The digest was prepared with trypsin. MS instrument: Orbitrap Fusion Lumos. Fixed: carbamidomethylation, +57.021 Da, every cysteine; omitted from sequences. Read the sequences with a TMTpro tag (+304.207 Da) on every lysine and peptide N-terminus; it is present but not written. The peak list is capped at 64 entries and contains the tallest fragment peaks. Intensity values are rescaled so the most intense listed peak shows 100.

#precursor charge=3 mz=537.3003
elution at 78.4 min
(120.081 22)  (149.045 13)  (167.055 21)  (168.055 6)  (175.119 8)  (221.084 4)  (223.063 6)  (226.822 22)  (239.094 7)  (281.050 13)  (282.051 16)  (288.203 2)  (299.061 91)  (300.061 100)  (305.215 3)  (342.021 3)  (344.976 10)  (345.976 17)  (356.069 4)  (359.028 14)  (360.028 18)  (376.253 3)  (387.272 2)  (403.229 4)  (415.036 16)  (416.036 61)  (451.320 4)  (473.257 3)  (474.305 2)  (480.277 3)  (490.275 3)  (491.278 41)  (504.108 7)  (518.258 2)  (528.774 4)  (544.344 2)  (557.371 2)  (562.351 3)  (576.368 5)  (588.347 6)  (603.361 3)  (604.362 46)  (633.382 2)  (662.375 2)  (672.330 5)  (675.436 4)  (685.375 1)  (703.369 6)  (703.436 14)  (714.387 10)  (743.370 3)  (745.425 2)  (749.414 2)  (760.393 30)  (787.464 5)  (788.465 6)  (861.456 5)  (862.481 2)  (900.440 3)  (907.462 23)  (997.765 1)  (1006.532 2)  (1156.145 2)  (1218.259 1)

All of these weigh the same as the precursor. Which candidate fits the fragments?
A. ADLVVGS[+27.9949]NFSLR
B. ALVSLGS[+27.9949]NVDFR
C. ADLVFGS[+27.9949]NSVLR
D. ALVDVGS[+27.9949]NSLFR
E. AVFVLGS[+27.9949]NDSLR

Option C.

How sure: 90%
Peak identities:
- imm. F, 120.081
- y1, 175.119
- y2, 288.203
- intact tag, 305.215
- b1, 376.253
- y3, 387.272
- y4, 474.305
- b2, 491.278
- a3, 576.368
- y5, 588.347
- b3, 604.362
- a4, 675.436
- y6, 703.369
- b4, 703.436
- y7-NH3, 743.370
- y7, 760.393
- y8, 907.462
- y9, 1006.532